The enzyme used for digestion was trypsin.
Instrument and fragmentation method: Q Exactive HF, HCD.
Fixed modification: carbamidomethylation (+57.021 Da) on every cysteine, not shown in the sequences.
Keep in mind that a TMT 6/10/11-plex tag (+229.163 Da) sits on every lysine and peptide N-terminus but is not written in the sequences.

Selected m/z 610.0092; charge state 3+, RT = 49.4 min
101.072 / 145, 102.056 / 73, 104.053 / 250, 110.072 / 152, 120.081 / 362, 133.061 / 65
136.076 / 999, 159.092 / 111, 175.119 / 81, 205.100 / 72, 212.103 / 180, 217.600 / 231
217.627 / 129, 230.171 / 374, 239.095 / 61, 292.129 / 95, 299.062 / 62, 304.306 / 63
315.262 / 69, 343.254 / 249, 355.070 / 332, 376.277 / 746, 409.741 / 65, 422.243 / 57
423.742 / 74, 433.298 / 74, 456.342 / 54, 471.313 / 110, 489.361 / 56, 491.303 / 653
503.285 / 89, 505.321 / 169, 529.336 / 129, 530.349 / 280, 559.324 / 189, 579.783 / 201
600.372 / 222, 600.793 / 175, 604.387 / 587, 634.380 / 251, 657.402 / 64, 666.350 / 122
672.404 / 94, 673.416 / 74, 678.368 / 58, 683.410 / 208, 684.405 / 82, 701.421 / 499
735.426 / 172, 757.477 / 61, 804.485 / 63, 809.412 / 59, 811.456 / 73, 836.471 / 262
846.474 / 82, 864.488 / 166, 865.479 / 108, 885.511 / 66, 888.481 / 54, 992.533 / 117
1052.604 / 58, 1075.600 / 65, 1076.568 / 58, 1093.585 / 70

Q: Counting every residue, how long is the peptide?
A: 11 residues in total.

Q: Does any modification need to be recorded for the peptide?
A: No, nothing to report.

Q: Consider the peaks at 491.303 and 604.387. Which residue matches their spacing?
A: Between the peaks lies a gap of 113.084, matching leucine or isoleucine (L/I), for which the residue mass is 113.084.

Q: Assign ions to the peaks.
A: y1+ at 376.28 | y2+ at 491.30 | y3+ at 604.39 | y4+ at 735.43 | y5+ at 836.47 | b1+ at 343.25 | b2+ at 529.34 | b3+ at 600.37 | b4+ at 701.42 | b5+ at 864.49 | b6+ at 992.53 | b7+ at 1093.59 | y5-H2O++ at 409.74 | b4-H2O+ at 683.41 | b5-H2O+ at 846.47 | b7-NH3+ at 1076.57 | a1+ at 315.26 | int(YQ) at 292.13 | immonium Q at 101.07 | immonium M at 104.05 | immonium Y at 136.08 | immonium W at 159.09 | whole tag at 230.17

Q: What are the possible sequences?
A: {"IWATYQTMLDK": "99%"}

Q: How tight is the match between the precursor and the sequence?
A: Error +2.8 ppm vs. calculated m/z 610.0075.

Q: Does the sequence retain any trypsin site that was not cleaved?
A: Missed cleavages: none.